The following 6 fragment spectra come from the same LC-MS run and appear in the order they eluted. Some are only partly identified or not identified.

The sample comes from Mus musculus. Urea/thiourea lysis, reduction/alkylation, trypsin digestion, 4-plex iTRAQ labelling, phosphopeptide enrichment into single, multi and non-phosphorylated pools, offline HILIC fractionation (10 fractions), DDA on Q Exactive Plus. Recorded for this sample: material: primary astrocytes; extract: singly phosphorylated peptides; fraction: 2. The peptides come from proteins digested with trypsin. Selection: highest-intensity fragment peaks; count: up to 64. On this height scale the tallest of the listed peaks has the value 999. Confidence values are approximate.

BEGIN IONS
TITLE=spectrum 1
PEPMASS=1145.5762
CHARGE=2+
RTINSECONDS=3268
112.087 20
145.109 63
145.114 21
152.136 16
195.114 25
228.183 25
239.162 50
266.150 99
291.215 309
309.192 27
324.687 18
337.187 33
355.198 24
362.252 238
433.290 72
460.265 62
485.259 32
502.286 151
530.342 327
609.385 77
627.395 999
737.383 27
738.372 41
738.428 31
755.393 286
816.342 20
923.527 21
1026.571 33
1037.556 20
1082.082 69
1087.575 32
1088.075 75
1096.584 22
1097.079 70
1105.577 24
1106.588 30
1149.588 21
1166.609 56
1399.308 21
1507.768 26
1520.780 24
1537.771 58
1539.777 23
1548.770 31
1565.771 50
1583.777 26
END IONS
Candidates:
1. [iTRAQ4plex]-NSRPSS[Phospho]PVNTPSSQPPAAK[iTRAQ4plex]	0.70
2. [iTRAQ4plex]-NSRPS[Phospho]SPVNTPSSQPPAAK[iTRAQ4plex]	0.15
Assignments for the leading candidate:
291.215 y(1) +K[iTRAQ4plex]
362.252 y(2) +A
433.290 y(3) +A
530.342 y(4) +P
627.395 y(5) +P
1026.571 y(9)
502.286 b(3) +[iTRAQ4plex]-NSR
738.428 y(6)-NH3
485.259 b(3)-NH3
755.393 b(6)-H3PO4
1166.609 b(10)-H3PO4
1565.771 b(14)-H3PO4
1096.584 prec-H3PO4(2+)
195.114 int(PP)
266.150 int(PPA)
337.187 int(PPAA)
112.087 imm. R-NH3
145.109 tag ion

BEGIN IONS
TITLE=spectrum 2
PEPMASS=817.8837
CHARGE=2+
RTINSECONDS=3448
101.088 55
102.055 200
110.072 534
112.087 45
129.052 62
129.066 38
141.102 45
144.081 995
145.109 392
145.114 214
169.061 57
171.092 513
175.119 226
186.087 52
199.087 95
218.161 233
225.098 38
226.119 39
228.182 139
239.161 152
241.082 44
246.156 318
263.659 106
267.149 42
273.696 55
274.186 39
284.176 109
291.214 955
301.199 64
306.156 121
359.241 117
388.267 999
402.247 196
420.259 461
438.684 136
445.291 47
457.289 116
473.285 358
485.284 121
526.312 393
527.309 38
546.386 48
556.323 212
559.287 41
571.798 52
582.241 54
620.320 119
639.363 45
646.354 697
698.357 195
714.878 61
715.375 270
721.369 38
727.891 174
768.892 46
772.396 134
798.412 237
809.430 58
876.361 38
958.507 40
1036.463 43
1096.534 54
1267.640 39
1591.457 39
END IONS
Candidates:
1. [iTRAQ4plex]-TLNM[Oxidation]TTS[Phospho]PEEK[iTRAQ4plex]	0.95
Assignments:
291.214 y(1) +K[iTRAQ4plex]
420.259 y(2) +E
646.354 y(4) +PE
246.156 b(1) +[iTRAQ4plex]-T
359.241 b(2) +L
473.285 b(3) +N
620.320 b(4) +M[Oxidation]
721.369 b(5) +T
274.186 y(1)-NH3
402.247 y(2)-H2O
715.375 y(5)-H3PO4
556.323 b(4)-CH4SO
218.161 a(1)
445.291 a(3)
768.892 prec-H3PO4(2+)
102.055 imm. E
145.109 tag ion

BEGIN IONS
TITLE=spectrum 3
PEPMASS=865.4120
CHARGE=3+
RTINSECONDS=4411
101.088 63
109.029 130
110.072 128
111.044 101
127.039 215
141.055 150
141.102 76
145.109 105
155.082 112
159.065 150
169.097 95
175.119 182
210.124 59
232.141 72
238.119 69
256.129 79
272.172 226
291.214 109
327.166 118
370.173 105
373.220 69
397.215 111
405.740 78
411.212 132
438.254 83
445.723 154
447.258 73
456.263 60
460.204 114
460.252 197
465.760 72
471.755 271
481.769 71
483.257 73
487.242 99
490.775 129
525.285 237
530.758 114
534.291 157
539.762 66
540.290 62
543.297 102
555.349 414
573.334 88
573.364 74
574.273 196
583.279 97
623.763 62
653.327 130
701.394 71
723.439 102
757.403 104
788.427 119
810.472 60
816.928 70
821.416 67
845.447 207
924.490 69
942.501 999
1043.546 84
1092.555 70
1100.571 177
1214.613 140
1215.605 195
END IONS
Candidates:
1. [iTRAQ4plex]-S[Phospho]K[iTRAQ4plex]S[Phospho]PASTSSVNGTPGSQLSTPR	0.98
Assignments:
175.119 y(1) +R
272.172 y(2) +P
373.220 y(3) +T
460.252 y(4) +S
573.334 y(5) +L
701.394 y(6) +Q
788.427 y(7) +S
845.447 y(8) +G
942.501 y(9) +P
471.755 y(9)(2+)
1043.546 y(10) +T
1100.571 y(11) +G
1214.613 y(12) +N
460.204 b(5)(2+)
924.490 y(9)-H2O
653.327 b(3)-H3PO4
327.166 b(3)-H3PO4(2+)
821.416 b(5)-H3PO4
411.212 b(5)-H3PO4(2+)
141.102 int(PA-CO)
155.082 int(PG)
169.097 int(PA)
238.119 int(PAS-H2O)
256.129 int(PAS)
370.173 int(NGTP)
483.257 int(PGSQL)
145.109 tag ion

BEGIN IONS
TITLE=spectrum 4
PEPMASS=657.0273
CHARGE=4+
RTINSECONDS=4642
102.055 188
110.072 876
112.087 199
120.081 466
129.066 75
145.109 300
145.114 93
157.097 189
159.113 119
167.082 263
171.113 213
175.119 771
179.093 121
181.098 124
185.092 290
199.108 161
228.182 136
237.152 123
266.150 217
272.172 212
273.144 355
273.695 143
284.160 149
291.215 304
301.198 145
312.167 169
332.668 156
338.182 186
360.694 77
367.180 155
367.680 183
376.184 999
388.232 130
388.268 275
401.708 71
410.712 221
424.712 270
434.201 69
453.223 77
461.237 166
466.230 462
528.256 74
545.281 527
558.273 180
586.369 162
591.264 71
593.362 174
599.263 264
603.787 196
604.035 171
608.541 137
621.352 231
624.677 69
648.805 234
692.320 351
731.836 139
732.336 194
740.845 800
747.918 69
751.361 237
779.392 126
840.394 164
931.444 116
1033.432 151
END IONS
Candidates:
1. [iTRAQ4plex]-ERDHS[Phospho]PTPSVFNS[Phospho]DEERYR	0.95
Assignments:
175.119 y(1) +R
338.182 y(2) +Y
312.167 y(4)(2+) +ER
434.201 y(6)(2+) +DE
545.281 b(3) +[iTRAQ4plex]-ERD
273.144 b(3)(2+)
367.680 y(5)-H2O(2+)
599.263 y(9)-H3PO4(2+)
648.805 y(10)-H3PO4(2+)
692.320 y(11)-H3PO4(2+)
740.845 y(12)-H3PO4(2+)
528.256 b(3)-NH3
332.668 b(4)-H2O(2+)
751.361 b(5)-H3PO4
376.184 b(5)-H3PO4(2+)
424.712 b(6)-H3PO4(2+)
157.097 int(PS-CO)
167.082 int(PS-H2O)
171.113 int(PT-CO)
181.098 int(PT-H2O)
185.092 int(PS)
199.108 int(PT)
266.150 int(PSV-H2O)
284.160 int(PSV)
102.055 imm. E
110.072 imm. H
112.087 imm. R-NH3
120.081 imm. F
145.109 tag ion

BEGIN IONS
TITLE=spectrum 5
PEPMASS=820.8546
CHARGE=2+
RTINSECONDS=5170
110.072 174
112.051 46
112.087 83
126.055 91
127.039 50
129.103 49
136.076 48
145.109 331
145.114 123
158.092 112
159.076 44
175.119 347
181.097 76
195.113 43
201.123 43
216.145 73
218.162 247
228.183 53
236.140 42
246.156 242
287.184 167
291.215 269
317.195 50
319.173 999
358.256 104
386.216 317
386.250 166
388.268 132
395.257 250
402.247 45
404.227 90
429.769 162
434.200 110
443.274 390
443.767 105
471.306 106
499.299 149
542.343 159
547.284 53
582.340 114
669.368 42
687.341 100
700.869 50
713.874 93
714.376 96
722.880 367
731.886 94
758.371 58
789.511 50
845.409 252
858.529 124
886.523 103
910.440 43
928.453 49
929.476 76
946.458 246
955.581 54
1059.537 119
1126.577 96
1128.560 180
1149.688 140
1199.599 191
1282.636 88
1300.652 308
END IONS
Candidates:
1. [iTRAQ4plex]-TAS[Phospho]LTSAAS[Phospho]IDGSR	0.95
Assignments:
175.119 y(1) +R
319.173 y(3) +GS
434.200 y(4) +D
547.284 y(5) +I
246.156 b(1) +[iTRAQ4plex]-T
317.195 b(2) +A
158.092 y(1)-NH3
687.341 y(7)-H3PO4
845.409 y(9)-H3PO4
946.458 y(10)-H3PO4
1059.537 y(11)-H3PO4
386.216 b(3)-H3PO4
499.299 b(4)-H3PO4
218.162 a(1)
112.087 imm. R-NH3
145.109 tag ion

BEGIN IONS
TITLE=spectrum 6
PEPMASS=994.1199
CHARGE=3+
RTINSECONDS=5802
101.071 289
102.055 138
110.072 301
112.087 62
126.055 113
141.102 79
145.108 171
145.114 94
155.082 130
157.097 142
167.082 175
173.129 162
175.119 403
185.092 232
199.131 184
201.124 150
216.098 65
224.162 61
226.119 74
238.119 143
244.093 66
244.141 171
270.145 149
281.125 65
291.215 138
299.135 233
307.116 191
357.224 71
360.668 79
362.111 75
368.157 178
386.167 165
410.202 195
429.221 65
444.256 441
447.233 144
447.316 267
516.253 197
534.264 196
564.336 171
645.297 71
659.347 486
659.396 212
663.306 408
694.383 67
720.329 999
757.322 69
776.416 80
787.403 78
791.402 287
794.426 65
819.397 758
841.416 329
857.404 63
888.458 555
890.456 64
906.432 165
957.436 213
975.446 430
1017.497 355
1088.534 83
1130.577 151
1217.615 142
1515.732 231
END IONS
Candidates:
1. [iTRAQ4plex]-SQSSEGVSSLSSSPSNSLETQSQSLS[Phospho]R	0.98
Assignments:
175.119 y(1) +R
757.322 y(6)
447.233 b(3) +[iTRAQ4plex]-SQS
534.264 b(4) +S
663.306 b(5) +E
720.329 b(6) +G
819.397 b(7) +V
906.432 b(8) +S
244.141 y(2)-H3PO4
357.224 y(3)-H3PO4
444.256 y(4)-H3PO4
659.347 y(6)-H3PO4
787.403 y(7)-H3PO4
888.458 y(8)-H3PO4
1017.497 y(9)-H3PO4
1130.577 y(10)-H3PO4
1217.615 y(11)-H3PO4
1515.732 y(14)-H3PO4
429.221 b(3)-H2O
516.253 b(4)-H2O
645.297 b(5)-H2O
975.446 b(9)-H2O
1088.534 b(10)-H2O
791.402 a(7)
157.097 int(GV)
167.082 int(SP-H2O)
173.129 int(SL-CO)
185.092 int(SP)
201.124 int(SL)
216.098 int(QS)
281.125 int(PSN-H2O)
299.135 int(PSN)
386.167 int(SPSN)
101.071 imm. Q
102.055 imm. E
112.087 imm. R-NH3
145.108 tag ion